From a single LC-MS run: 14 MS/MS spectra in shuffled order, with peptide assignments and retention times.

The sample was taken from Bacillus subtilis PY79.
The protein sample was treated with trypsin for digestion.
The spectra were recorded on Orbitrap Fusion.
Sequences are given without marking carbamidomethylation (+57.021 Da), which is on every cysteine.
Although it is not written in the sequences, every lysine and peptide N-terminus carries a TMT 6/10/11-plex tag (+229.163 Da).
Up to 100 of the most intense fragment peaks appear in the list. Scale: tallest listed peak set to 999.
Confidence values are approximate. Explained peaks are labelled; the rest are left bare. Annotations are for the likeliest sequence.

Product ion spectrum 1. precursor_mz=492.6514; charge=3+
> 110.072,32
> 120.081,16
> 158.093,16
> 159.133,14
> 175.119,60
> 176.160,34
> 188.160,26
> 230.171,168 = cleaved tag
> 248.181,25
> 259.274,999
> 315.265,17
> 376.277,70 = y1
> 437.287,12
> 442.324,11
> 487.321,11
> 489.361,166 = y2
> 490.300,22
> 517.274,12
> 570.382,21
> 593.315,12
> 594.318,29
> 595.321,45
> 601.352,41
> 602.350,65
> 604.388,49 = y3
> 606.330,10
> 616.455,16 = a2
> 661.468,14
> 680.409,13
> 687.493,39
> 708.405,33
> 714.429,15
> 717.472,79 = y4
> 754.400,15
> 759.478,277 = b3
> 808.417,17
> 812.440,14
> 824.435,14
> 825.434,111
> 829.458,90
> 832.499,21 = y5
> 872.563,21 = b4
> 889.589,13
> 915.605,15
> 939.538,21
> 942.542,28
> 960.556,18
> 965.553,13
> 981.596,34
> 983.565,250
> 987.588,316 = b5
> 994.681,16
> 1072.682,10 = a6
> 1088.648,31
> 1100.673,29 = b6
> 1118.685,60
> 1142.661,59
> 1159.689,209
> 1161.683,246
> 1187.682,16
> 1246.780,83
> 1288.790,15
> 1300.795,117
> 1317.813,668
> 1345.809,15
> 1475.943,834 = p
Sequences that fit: {"GKDIDLK": "very strong"}
Retention time: 41.7 min

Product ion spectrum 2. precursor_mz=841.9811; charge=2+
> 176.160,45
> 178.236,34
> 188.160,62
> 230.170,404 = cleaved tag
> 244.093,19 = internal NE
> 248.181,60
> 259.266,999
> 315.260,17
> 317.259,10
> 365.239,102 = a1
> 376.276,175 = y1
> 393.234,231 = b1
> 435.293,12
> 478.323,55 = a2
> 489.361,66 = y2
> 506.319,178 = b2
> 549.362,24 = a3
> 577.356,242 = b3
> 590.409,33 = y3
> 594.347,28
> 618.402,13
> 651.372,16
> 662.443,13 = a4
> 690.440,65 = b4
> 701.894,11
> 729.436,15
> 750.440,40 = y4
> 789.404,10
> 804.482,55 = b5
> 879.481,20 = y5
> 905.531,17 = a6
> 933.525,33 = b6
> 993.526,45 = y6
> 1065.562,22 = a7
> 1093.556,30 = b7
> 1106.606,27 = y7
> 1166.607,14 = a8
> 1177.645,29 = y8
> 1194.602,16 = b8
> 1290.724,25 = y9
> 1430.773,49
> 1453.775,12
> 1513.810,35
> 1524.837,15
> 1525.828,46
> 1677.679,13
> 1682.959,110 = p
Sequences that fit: {"YLALNECTIK": "very strong"}
Retention time: 64.2 min

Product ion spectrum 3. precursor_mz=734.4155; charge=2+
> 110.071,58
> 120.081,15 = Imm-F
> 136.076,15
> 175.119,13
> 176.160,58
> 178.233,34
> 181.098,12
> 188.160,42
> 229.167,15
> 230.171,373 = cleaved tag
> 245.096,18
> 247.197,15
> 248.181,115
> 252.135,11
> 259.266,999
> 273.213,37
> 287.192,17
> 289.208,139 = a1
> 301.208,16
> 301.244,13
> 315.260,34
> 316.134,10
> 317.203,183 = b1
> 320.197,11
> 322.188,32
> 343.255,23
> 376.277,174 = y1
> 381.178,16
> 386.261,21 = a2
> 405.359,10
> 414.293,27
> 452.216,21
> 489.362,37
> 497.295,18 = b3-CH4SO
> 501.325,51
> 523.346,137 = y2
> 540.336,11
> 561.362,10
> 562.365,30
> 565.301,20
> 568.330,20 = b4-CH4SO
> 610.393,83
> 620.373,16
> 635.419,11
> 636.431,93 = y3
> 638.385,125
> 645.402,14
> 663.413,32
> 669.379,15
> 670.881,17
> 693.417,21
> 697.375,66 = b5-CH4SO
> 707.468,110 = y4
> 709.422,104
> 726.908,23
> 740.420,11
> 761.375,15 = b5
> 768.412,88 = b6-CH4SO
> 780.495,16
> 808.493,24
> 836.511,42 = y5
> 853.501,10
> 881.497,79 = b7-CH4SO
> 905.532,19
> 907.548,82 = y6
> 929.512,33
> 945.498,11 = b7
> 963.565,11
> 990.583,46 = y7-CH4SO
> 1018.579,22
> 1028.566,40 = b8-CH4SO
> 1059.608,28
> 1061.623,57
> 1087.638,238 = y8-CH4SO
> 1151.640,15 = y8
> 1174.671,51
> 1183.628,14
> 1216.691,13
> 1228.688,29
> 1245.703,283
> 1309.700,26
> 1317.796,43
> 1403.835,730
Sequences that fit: {"SPM[+15.9949]AEALFK": "very strong"}
Retention time: 55.2 min

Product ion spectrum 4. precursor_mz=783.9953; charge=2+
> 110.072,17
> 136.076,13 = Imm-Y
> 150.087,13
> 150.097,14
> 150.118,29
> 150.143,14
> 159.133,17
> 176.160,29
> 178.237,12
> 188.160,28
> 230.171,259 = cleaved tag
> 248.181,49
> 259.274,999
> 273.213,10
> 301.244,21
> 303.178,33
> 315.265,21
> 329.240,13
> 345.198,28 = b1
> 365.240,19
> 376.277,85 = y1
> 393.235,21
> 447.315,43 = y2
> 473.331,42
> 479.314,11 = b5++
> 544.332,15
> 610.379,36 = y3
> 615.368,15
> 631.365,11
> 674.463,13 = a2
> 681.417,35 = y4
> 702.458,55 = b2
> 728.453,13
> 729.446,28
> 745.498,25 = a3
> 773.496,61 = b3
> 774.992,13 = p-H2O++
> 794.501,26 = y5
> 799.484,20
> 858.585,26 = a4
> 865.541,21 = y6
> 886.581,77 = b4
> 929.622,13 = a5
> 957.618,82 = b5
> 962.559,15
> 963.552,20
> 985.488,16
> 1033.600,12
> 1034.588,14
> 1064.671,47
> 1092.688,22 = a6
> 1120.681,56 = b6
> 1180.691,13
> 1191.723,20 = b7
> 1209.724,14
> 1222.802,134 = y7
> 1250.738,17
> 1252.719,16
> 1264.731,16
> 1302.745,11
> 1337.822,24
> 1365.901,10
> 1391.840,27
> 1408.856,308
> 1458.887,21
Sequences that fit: {"DKALAYAK": "very strong"}
Retention time: 40.5 min

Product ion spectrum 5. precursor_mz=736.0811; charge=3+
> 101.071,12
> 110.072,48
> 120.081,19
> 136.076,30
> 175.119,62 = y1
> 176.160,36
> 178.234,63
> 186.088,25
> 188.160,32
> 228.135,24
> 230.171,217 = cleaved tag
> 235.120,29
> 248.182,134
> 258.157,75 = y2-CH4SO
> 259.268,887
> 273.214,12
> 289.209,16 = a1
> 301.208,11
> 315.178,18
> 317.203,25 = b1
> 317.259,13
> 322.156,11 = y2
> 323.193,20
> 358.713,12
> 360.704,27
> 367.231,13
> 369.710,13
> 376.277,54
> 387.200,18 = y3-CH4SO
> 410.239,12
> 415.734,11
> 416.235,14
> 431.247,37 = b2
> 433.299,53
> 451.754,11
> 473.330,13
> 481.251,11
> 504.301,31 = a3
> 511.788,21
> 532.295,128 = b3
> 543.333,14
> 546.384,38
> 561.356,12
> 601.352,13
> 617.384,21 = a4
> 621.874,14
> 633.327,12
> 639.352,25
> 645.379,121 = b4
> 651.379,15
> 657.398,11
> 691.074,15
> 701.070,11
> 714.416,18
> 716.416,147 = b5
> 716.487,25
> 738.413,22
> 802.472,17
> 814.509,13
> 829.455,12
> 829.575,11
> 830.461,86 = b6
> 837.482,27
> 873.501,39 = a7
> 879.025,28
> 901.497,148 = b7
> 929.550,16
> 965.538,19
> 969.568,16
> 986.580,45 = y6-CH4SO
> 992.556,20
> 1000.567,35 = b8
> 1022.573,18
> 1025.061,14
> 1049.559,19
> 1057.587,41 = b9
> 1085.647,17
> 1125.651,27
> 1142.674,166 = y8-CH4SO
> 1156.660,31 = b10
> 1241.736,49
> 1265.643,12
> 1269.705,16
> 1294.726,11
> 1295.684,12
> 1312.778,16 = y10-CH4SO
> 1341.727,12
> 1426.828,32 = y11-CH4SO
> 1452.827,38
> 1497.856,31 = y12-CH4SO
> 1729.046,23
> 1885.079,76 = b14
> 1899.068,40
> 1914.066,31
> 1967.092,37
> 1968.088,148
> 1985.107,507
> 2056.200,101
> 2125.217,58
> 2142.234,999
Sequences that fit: {"SNTLANAVGVLKEEM[+15.9949]R": "very strong"}
Retention time: 68.4 min

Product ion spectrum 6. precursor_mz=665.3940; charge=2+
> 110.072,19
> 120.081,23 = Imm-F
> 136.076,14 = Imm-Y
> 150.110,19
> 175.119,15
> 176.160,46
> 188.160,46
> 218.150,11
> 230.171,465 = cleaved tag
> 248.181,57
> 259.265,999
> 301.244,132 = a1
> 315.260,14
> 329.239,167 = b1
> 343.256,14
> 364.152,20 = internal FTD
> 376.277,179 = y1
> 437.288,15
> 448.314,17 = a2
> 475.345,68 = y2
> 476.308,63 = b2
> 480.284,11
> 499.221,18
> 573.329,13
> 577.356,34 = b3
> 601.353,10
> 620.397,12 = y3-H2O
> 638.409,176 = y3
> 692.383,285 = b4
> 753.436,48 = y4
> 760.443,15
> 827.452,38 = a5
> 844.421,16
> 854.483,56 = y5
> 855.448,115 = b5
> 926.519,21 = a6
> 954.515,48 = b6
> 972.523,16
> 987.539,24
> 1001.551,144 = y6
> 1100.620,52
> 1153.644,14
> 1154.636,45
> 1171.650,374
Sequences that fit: {"VFTDYVK": "very strong"}
Retention time: 59.7 min

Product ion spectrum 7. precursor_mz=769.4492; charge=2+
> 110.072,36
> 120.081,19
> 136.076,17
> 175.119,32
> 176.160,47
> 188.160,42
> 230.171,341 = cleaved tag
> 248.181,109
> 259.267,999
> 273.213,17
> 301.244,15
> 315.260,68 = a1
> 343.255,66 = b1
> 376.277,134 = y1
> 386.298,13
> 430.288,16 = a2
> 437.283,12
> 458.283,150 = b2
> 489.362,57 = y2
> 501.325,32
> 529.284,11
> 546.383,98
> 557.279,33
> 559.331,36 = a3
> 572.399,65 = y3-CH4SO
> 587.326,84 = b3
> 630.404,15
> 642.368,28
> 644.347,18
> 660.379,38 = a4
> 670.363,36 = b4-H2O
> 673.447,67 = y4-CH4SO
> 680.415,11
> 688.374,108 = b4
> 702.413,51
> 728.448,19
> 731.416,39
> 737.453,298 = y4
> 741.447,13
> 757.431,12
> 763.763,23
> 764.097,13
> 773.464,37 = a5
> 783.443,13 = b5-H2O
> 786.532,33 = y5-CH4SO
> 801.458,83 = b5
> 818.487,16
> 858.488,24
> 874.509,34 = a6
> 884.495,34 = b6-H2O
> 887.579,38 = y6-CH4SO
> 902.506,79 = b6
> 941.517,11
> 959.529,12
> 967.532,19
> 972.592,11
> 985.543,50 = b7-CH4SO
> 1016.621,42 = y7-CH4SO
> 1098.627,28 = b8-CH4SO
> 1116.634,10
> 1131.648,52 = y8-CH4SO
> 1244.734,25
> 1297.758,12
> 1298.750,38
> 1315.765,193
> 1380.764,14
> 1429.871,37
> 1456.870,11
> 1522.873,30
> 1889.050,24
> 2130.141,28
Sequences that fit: {"LDETLTM[+15.9949]LK": "very strong"}
Retention time: 69.7 min

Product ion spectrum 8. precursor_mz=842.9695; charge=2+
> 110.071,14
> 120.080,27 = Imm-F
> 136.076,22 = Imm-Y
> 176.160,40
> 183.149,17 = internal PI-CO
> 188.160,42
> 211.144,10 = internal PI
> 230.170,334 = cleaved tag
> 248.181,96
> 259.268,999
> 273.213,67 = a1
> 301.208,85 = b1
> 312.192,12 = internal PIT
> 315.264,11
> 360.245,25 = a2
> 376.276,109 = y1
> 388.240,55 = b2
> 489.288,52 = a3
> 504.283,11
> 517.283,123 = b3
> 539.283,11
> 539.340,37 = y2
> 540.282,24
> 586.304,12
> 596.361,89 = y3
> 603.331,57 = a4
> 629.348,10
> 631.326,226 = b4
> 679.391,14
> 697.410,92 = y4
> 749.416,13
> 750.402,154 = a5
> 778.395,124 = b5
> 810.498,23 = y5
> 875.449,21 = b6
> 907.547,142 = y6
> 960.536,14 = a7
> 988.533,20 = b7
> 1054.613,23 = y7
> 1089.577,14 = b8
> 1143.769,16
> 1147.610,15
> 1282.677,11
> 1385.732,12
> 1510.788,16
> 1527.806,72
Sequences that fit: {"ASENFPITGYK": "very strong"}
Retention time: 57.3 min

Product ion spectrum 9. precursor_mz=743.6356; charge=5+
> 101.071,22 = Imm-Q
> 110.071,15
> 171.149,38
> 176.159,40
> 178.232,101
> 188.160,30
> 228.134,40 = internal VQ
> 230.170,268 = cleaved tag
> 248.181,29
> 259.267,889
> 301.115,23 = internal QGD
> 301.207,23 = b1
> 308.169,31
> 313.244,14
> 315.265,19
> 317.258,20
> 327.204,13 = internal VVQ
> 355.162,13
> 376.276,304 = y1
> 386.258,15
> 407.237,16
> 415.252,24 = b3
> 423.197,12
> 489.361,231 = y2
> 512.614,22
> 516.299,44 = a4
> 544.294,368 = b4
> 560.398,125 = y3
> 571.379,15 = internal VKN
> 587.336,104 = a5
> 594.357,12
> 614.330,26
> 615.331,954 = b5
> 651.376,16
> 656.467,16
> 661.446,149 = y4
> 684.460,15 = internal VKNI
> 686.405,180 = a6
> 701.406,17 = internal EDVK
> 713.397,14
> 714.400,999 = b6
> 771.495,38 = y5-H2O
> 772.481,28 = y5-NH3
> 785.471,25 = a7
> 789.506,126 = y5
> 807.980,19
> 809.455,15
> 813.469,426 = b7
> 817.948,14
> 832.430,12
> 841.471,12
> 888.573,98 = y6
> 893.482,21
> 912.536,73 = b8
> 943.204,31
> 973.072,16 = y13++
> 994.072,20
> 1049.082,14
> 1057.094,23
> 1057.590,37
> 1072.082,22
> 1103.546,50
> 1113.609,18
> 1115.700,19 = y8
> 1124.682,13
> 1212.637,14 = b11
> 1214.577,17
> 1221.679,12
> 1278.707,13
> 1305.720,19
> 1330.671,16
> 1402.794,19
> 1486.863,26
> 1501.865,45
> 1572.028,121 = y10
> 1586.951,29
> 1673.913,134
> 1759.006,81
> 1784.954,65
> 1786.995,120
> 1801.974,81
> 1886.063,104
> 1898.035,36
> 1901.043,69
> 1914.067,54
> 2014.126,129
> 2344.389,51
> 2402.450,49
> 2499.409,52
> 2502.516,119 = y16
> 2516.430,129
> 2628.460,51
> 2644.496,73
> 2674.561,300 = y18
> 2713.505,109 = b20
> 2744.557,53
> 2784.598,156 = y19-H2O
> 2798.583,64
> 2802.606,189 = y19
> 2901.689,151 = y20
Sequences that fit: {"AGGEAVVVQGDVTKEEDVKNIVQTAIK": "very strong"}
Retention time: 82.9 min

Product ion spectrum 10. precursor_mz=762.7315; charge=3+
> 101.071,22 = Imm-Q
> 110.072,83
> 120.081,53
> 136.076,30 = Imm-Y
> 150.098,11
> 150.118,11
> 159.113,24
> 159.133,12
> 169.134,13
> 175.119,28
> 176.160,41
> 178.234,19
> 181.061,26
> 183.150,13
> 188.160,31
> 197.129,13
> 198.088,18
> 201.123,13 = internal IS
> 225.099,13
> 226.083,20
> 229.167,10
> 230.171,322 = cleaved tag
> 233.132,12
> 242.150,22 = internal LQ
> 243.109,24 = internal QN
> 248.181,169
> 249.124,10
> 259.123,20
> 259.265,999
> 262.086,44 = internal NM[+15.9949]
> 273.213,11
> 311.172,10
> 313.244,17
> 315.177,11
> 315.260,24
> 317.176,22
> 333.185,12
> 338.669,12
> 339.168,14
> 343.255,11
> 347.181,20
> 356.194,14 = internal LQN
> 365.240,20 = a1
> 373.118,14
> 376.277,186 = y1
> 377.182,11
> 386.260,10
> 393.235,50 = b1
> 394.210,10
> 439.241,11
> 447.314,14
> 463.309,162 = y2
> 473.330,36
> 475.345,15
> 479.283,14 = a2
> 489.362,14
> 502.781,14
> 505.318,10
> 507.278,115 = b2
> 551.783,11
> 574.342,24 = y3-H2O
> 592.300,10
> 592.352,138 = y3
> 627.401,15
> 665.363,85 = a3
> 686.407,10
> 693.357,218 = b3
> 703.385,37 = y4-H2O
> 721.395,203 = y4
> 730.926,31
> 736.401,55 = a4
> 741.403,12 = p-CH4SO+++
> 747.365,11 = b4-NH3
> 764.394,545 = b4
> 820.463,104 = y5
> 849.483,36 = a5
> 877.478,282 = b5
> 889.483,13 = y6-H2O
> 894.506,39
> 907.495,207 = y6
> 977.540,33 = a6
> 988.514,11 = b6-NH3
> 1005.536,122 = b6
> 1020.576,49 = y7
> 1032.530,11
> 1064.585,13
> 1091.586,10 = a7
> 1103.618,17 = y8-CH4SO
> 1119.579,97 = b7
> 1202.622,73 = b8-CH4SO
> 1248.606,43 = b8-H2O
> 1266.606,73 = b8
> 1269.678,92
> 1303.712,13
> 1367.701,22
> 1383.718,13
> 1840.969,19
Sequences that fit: {"YNWALQNM[+15.9949]ISVEESK": "very strong"}
Retention time: 70.2 min

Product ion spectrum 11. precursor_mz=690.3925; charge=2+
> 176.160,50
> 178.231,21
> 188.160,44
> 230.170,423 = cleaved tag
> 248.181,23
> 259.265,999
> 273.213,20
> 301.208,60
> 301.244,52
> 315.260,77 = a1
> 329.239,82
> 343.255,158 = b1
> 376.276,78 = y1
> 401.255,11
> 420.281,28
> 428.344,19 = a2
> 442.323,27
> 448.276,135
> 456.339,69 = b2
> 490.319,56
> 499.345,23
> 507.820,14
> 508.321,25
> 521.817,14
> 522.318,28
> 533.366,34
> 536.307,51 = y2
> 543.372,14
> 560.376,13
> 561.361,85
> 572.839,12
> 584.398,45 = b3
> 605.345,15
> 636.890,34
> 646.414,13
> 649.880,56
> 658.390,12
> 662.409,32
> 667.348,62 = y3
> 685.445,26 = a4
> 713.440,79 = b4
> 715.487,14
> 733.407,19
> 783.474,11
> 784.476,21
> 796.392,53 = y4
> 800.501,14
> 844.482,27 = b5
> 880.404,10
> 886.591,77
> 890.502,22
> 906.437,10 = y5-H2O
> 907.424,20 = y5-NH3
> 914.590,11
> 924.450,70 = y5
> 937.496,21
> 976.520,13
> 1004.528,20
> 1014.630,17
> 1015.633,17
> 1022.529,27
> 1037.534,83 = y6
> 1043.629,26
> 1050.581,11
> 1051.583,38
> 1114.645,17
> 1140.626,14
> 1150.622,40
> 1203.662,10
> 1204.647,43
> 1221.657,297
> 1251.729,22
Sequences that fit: {"LIQEMCK": "very strong"}
Likely interfering peptide: VIGFGADNK (2+), giving b2 442.323, y2 490.319, b3 499.345, y3 605.345, b4 646.414, y5 733.407, y7 937.496, y8 1050.581
Retention time: 53.7 min

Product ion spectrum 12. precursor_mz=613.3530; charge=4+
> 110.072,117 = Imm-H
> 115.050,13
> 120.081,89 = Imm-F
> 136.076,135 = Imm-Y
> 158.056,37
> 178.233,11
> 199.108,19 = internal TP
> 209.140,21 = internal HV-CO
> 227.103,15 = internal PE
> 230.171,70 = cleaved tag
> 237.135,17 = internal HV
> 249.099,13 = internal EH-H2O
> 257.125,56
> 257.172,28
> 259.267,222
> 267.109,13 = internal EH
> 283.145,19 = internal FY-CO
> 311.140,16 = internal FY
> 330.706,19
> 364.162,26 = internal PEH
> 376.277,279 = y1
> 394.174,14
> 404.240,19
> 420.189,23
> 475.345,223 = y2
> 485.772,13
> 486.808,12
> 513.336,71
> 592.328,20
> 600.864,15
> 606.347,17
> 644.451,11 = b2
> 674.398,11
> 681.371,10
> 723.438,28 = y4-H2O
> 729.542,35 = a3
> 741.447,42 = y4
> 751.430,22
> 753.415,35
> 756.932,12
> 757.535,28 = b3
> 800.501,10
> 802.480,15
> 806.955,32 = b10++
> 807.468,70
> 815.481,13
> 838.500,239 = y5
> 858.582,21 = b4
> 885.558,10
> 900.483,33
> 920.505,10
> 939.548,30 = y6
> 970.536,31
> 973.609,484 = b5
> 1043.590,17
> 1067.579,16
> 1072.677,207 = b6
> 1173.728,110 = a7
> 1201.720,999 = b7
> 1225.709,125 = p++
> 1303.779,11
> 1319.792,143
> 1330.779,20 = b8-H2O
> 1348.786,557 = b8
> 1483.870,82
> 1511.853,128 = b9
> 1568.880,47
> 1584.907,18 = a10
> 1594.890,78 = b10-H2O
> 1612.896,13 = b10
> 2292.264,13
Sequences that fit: {"KGITDVEFYTPEHVK": "very strong"}
Retention time: 59.4 min

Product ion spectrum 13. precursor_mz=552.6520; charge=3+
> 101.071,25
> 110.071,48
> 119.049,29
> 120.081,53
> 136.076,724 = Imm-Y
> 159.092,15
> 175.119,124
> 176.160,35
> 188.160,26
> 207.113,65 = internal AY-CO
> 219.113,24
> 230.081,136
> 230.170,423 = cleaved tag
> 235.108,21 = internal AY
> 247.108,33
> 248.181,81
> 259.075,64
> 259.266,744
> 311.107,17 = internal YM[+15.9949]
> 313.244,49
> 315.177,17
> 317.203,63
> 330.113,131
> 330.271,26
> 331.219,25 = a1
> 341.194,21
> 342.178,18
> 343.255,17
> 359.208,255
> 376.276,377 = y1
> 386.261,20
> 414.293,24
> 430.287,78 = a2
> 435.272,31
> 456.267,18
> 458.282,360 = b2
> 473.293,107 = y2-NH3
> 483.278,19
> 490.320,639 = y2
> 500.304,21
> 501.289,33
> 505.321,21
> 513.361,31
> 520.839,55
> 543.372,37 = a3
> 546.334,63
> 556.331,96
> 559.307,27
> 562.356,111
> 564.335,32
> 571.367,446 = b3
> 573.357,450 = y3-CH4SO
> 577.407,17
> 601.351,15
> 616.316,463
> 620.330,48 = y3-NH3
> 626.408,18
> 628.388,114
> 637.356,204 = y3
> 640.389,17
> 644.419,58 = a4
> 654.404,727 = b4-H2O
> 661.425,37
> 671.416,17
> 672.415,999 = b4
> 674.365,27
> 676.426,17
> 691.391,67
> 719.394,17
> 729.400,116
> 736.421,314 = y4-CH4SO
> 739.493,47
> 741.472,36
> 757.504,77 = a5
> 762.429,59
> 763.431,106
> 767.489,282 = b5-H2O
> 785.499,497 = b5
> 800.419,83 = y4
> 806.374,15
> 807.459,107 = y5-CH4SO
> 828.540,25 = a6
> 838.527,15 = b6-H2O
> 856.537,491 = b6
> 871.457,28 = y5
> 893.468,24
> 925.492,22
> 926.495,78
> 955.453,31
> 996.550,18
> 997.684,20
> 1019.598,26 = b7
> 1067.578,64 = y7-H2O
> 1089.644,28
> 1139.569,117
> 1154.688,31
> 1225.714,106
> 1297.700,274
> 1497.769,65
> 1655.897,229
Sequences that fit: {"EVLTLAYM[+15.9949]NK": "very strong"}
Likely interfering peptide: SPSDIYAQQFLR (3+), giving y1 175.119, y3 435.272, b3 501.289, b4 616.316, y5 691.391, b5 729.400, y6 762.429, y7 925.492
Retention time: 64.1 min

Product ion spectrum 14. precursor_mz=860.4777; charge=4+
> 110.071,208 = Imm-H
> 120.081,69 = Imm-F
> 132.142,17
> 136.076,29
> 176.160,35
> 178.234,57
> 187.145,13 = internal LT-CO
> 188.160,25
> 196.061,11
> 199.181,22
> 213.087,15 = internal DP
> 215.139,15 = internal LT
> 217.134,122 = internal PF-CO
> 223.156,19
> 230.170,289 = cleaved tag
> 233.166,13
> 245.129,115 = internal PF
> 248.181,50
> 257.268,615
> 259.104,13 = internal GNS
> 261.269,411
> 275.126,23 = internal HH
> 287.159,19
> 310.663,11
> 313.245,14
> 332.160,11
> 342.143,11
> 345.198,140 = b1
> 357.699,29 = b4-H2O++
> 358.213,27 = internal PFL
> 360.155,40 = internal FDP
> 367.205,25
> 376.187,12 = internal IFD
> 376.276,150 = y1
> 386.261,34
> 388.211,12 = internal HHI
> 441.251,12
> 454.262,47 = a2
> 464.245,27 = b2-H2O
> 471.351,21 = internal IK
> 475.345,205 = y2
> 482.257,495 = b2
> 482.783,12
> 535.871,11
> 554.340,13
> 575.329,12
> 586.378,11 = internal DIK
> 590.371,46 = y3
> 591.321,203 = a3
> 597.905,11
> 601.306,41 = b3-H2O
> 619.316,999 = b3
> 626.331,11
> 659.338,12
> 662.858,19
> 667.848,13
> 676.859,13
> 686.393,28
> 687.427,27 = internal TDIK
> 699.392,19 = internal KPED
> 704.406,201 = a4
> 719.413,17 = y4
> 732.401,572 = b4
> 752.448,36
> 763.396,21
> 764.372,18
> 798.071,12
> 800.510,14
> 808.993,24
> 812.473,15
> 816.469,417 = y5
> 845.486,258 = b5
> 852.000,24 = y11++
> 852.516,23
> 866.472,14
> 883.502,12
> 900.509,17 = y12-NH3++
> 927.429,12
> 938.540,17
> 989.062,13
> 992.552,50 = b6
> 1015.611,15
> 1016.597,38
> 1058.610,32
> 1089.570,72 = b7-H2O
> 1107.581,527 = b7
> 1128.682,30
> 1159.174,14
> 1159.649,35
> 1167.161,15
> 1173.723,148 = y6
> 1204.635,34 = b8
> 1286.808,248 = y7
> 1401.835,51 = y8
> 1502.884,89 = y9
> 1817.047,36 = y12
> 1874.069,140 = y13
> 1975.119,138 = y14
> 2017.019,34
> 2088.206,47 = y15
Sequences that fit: {"DHHIIFDPFLTGNSLTDIKPEDVK": "very strong"}
Retention time: 85.7 min